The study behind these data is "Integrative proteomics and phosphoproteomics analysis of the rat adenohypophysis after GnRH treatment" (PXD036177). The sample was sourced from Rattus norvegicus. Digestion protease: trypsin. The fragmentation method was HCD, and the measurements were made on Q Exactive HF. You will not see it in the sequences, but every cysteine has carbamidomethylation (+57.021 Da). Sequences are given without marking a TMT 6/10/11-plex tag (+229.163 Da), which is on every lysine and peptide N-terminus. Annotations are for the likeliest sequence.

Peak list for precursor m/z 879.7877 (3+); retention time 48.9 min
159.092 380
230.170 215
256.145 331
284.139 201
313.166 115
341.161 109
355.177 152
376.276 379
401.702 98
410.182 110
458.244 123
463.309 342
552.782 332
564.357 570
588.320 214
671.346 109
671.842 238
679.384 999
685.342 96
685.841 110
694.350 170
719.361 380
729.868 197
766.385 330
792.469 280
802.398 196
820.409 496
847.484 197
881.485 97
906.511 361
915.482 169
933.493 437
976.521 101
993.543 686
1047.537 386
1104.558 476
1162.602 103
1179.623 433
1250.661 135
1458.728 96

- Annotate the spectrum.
  159.092  imm W
230.170  whole tag
256.145  int PW-CO
284.139  int PW
341.161  int GPW
355.177  int PWA
376.276  y1
463.309  y2
564.357  y3
588.320  b4
679.384  y4
719.361  b5
792.469  y5
802.398  b6-H2O
820.409  b6
906.511  y6
915.482  b7-H2O
933.493  b7
976.521  y7-NH3
993.543  y7
1047.537  b8
1104.558  b9
1162.602  y8-NH3
1179.623  y8
1250.661  y9
1458.728  b12

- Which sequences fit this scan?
  GETAMTINGPWAWSNIDTSK - 0.99